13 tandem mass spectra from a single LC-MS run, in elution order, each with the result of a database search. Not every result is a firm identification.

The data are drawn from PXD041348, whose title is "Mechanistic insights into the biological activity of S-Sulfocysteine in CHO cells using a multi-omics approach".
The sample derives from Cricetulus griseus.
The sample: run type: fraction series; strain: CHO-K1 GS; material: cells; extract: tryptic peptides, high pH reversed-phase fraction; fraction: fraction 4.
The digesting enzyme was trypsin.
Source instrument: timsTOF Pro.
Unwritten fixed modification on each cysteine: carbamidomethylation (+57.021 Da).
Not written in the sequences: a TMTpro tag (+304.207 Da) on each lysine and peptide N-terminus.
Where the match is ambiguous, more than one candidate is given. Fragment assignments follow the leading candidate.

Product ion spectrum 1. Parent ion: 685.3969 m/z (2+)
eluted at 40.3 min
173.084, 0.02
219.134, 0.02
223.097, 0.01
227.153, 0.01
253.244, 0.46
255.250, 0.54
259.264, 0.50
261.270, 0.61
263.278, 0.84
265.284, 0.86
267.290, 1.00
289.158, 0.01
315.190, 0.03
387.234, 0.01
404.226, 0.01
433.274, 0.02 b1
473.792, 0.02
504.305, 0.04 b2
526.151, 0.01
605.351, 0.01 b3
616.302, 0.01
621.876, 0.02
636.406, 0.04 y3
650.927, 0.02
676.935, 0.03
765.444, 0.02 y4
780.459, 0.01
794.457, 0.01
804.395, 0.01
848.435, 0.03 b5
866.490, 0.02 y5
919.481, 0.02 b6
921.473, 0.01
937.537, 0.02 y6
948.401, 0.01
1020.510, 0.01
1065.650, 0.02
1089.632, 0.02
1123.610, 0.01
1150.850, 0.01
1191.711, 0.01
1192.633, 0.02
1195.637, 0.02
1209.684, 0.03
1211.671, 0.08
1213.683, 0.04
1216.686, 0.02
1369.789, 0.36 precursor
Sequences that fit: {"QATENAK": 0.90}

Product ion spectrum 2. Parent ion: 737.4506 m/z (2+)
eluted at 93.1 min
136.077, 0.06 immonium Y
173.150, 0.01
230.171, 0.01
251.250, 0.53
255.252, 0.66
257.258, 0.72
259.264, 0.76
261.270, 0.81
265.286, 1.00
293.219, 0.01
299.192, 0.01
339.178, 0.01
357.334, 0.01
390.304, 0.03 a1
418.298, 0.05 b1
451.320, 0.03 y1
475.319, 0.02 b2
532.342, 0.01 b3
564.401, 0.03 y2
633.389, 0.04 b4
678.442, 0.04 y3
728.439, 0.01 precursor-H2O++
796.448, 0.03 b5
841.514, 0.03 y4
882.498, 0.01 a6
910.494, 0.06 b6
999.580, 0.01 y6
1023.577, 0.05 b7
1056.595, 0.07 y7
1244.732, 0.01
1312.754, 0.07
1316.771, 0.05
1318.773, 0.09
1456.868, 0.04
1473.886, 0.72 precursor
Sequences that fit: {"IGGTYNLK": 0.90}

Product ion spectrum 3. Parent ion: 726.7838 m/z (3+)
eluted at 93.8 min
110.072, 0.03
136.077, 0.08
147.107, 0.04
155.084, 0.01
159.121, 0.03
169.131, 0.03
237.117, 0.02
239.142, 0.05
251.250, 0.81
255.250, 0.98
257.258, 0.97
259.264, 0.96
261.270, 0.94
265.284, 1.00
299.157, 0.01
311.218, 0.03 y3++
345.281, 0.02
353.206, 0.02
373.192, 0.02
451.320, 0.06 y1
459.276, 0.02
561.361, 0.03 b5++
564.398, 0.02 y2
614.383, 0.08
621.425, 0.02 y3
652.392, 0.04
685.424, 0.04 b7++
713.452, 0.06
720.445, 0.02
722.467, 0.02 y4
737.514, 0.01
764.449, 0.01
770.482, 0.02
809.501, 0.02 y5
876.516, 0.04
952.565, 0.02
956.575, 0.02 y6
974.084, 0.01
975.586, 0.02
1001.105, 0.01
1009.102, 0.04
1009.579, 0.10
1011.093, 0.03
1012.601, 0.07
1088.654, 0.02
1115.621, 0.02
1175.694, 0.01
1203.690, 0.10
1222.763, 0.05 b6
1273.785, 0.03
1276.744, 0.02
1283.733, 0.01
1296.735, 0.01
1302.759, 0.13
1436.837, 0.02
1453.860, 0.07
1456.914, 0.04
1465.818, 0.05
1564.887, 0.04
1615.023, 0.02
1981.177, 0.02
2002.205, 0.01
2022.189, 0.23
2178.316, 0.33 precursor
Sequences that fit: {"STKPVTFSTGIK": 0.90}
Likely also present: KESYSVYVYK/3 at m/z 726.76, with y2 614.383, y3 713.452, y4 876.516, y5 975.586, b5 1203.690, b6 1302.759, b7 1465.818, b8 1564.887

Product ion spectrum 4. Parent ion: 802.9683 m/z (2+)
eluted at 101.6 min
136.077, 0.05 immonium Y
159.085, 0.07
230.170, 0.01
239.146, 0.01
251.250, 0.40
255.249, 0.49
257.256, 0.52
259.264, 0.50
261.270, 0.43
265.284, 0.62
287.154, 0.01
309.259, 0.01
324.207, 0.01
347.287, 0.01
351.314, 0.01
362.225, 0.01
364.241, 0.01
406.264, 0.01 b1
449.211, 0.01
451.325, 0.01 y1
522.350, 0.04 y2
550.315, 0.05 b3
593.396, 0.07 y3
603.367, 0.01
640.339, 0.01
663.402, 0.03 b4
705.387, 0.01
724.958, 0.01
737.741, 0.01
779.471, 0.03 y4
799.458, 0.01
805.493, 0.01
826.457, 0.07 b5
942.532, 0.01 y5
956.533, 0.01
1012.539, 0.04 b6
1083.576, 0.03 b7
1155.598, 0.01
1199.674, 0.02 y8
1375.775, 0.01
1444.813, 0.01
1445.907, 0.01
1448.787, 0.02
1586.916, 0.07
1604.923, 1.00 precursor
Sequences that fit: {"TGSIYWAAK": 0.90}

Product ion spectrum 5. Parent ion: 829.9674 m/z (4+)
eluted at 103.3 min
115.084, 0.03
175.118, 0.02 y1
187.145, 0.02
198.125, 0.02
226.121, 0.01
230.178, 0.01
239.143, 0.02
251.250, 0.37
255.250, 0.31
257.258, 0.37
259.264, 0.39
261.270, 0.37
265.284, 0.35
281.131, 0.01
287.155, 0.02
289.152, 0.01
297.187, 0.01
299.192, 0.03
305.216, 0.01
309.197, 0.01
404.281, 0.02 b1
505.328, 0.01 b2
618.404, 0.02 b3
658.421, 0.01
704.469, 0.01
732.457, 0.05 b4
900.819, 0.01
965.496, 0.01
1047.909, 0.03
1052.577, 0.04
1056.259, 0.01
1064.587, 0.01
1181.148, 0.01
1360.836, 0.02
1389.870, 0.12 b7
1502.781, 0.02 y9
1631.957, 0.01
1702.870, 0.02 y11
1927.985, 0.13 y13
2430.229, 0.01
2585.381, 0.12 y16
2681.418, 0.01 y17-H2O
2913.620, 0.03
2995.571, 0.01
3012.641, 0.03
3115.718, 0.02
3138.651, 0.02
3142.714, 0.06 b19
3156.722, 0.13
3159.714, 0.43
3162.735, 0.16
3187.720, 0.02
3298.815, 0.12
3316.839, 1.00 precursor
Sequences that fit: {"VTLNPQKPQAEQEENKFTFR": 0.90}

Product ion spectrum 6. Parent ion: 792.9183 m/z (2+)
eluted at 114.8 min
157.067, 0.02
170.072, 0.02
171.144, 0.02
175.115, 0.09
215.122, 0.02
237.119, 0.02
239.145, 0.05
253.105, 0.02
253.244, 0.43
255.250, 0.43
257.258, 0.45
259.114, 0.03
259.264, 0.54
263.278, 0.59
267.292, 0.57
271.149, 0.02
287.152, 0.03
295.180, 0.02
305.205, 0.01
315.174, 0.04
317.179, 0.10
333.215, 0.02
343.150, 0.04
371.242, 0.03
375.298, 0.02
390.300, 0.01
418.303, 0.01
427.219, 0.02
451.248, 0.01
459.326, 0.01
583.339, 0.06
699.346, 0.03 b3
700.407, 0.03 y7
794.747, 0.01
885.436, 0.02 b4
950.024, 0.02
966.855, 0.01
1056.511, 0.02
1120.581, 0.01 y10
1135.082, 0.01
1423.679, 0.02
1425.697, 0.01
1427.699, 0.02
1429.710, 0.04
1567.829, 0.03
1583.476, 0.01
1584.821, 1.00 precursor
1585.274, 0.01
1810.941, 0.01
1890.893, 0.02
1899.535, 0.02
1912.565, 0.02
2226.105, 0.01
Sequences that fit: {"CSFWGNVVVGR": 0.90}

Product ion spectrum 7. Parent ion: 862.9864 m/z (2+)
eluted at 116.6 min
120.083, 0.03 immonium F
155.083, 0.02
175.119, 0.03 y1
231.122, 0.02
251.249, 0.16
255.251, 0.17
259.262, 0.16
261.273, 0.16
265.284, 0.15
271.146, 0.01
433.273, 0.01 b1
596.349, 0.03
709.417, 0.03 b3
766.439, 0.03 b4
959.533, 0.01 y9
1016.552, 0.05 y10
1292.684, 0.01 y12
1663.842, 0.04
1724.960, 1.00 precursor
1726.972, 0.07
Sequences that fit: {"QYIGPPSTAAIFR": 0.90}

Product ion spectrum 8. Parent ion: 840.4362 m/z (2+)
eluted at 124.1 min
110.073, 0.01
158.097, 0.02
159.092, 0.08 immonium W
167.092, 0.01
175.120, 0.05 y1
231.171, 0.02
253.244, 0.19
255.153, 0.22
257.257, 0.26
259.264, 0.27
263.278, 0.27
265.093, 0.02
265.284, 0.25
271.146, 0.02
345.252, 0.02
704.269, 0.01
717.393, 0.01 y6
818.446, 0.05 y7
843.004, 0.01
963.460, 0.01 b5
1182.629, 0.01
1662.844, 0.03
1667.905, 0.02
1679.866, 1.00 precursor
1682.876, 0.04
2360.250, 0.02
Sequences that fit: {"NCPWTVGLWSR": 0.90}

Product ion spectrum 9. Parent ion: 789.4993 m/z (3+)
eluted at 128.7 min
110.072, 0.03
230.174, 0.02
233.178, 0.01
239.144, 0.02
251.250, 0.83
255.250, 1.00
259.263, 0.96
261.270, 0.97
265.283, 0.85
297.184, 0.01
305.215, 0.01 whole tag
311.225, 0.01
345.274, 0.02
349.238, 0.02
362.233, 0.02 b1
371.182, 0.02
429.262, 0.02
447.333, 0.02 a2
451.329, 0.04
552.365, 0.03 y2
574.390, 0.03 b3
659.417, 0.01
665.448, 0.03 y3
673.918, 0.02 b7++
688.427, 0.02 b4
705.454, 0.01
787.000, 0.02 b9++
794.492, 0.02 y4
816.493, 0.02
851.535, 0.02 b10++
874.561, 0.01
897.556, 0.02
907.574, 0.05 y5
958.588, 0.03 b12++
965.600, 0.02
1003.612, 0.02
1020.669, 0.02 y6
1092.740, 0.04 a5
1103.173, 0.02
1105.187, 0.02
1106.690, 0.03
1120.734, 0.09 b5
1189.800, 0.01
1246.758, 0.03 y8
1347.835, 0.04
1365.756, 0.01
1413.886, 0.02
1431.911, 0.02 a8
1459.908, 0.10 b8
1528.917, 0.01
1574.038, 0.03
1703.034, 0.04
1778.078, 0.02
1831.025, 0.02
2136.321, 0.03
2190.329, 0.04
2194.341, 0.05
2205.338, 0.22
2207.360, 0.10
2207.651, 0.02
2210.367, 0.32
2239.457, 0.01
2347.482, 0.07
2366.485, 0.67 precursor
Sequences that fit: {"GLVNKPELLELTK": 0.90}

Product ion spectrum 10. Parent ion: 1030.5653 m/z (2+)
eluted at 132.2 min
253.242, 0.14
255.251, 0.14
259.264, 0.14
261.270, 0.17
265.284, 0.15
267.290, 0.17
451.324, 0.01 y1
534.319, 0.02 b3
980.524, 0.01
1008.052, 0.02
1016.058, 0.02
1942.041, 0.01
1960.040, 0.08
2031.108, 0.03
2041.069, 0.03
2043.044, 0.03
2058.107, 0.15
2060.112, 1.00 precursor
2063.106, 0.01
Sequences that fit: {"SAAPAMQLDCFIK": 0.60}

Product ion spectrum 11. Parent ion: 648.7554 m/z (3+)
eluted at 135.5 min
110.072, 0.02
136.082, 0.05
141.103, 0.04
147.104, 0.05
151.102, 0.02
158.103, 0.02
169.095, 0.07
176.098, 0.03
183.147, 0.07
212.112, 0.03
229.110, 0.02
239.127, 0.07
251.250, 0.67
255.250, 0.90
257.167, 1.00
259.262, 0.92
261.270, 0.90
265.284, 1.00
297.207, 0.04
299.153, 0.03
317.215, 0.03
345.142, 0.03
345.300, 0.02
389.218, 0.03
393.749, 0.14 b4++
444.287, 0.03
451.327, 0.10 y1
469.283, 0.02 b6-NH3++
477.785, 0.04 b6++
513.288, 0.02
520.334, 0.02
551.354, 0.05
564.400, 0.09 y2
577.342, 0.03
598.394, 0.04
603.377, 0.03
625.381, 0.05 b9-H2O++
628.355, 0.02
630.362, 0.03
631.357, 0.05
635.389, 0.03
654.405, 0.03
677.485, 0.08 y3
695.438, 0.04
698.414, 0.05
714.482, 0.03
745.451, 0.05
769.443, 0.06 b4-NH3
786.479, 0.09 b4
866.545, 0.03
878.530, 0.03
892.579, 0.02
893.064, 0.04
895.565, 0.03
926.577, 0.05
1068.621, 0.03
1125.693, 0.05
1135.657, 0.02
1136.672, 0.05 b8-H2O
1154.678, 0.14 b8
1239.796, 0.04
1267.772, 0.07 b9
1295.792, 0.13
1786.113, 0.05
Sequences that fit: {"RPIDPALSLLIK": 0.90}

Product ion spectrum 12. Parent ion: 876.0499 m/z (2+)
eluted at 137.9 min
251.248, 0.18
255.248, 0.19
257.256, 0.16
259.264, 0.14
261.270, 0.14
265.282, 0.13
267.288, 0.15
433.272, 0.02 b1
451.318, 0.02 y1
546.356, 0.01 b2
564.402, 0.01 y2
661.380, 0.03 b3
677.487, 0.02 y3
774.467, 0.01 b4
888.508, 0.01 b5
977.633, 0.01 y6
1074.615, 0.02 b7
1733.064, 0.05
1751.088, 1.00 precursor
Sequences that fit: {"QLDLNSVLLK": 0.90}

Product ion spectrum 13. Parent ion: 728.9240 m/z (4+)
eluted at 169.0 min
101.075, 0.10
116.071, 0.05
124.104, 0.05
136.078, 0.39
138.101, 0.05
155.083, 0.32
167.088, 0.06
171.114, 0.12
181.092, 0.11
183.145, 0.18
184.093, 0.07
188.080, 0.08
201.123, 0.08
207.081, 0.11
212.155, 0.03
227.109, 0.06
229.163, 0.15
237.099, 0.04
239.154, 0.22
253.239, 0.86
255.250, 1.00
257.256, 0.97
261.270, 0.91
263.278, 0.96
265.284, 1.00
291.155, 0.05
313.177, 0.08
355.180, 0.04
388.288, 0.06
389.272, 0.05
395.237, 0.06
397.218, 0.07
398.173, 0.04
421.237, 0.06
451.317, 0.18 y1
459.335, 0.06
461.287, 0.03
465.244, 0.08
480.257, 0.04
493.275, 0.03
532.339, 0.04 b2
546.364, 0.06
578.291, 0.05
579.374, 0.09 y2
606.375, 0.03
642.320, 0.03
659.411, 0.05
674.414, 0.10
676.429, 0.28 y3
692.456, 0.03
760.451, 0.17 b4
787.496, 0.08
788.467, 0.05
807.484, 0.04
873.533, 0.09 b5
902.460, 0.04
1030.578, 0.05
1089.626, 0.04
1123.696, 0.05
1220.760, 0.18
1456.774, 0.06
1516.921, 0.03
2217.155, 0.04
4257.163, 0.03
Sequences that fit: {"NLLDLLSPQPTPGPLNYVPQK": 0.90}